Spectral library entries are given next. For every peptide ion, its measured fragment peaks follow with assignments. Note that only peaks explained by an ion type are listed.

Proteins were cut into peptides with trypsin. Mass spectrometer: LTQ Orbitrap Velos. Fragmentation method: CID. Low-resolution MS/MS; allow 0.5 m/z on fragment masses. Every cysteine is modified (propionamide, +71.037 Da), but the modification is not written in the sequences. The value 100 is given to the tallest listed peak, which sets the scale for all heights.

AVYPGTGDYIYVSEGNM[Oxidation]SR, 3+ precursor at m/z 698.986
334.16: 12 "b(3)"
448.14: 13 "y(8)(2+)"
523.17: 12 "y(4)"
580.28: 42 "y(5)"
581.25: 11 "y(5) isotope"
650.50: 26 "b(12)(2+)"
709.30: 21 "y(6)"
749.47: 16 "b(14)-H2O(2+)"
796.28: 51 "y(7)"
881.53: 100 "y(16)(2+)"
895.31: 12 "y(8)"
917.33: 17 "b(17)(2+)"
963.06: 35 "y(17)(2+)"
1037.43: 18 "b(10)"
1200.54: 19 "b(11)"
How sure: 0.99

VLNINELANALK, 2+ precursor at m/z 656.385
213.07: 6 "b(2)"
327.16: 21 "b(3)"
331.26: 6 "y(3)"
412.23: 11 "a(4)"
440.24: 12 "b(4)"
445.28: 25 "y(4)"
516.27: 24 "y(5)"
537.39: 5 "b(5)-NH3"
550.40: 26 "y(10)(2+)"
554.44: 8 "b(5)"
606.76: 9 "y(11)(2+)"
629.41: 23 "y(6)"
630.37: 6 "y(6) isotope"
666.32: 6 "b(6)-NH3"
683.38: 6 "b(6)"
758.41: 24 "y(7)"
759.38: 6 "y(7) isotope"
796.44: 8 "b(7)"
850.44: 12 "b(8)-NH3"
855.45: 4 "y(8)-NH3"
867.47: 12 "b(8)"
868.55: 4 "b(8) isotope"
872.48: 100 "y(8)"
873.47: 20 "y(8) isotope"
981.49: 6 "b(9)"
985.54: 23 "y(9)"
986.59: 8 "y(9) isotope"
1052.53: 11 "b(10)"
1053.62: 4 "b(10) isotope"
1082.58: 6 "y(10)-NH3"
1099.56: 65 "y(10)"
1100.66: 22 "y(10) isotope"
1148.62: 7 "b(11)-NH3"
1165.54: 15 "b(11)"
1166.57: 9 "b(11) isotope"
How sure: 0.99

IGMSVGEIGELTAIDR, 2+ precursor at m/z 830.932
290.13: 4 "y(2)"
403.28: 6 "y(3)"
470.31: 6 "b(5)-H2O"
474.33: 14 "y(4)"
488.28: 4 "b(5)"
575.38: 21 "y(5)"
576.38: 4 "y(5) isotope"
656.37: 8 "b(7)-H2O"
674.39: 8 "b(7)"
680.47: 5 "y(13)(2+)"
688.48: 17 "y(6)"
689.50: 4 "y(6) isotope"
745.98: 8 "y(14)(2+)"
759.54: 4 "a(8)"
769.43: 12 "b(8)-H2O"
774.54: 4 "y(15)(2+)"
787.49: 18 "b(8)"
817.45: 21 "y(7)"
818.52: 7 "y(7) isotope"
822.06: 8 "precursor-H2O(2+)"
856.52: 3 "y(8)-H2O"
874.52: 100 "y(8)"
875.52: 24 "y(8) isotope"
955.51: 4 "b(10)-H2O"
973.45: 8 "b(10)"
974.41: 4 "b(10) isotope"
987.63: 44 "y(9)"
988.60: 13 "y(9) isotope"
1068.53: 5 "b(11)-H2O"
1116.66: 16 "y(10)"
1117.66: 6 "y(10) isotope"
1155.66: 5 "y(11)-H2O"
1169.62: 6 "b(12)-H2O"
1173.65: 91 "y(11)"
1174.64: 33 "y(11) isotope"
1187.64: 7 "b(12)"
1240.68: 4 "b(13)-H2O"
1258.63: 5 "b(13)"
1272.74: 14 "y(12)"
1273.77: 7 "y(12) isotope"
1359.74: 9 "y(13)"
1360.81: 4 "y(13) isotope"
1371.75: 5 "b(14)"
1486.85: 5 "b(15)"
How sure: 0.99

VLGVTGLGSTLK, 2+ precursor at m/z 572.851
185.11: 10 "a(2)"
213.15: 12 "b(2)"
270.19: 10 "b(3)"
341.30: 22 "a(4)"
369.30: 16 "b(4)"
442.33: 5 "a(5)"
448.32: 8 "y(4)"
452.25: 9 "b(5)-H2O"
470.32: 8 "b(5)"
505.36: 18 "y(5)"
523.45: 13 "y(11)(2+)"
527.44: 6 "b(6)"
563.70: 33 "precursor-H2O(2+)"
618.47: 7 "y(6)"
640.50: 9 "b(7)"
675.46: 33 "y(7)"
676.50: 8 "y(7) isotope"
697.36: 5 "b(8)"
776.52: 93 "y(8)"
777.51: 18 "y(8) isotope"
875.62: 8 "y(9)"
932.62: 100 "y(10)"
933.60: 25 "y(10) isotope"
How sure: 0.99

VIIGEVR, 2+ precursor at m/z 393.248
157.07: 5 "y(1)-H2O"
175.07: 2 "y(1)"
185.10: 30 "a(2)"
213.09: 26 "b(2)"
274.24: 2 "y(2)"
287.20: 5 "y(5)(2+)"
326.24: 7 "b(3)"
460.26: 18 "y(4)"
573.35: 100 "y(5)"
574.31: 1 "y(5) isotope"
How sure: 0.99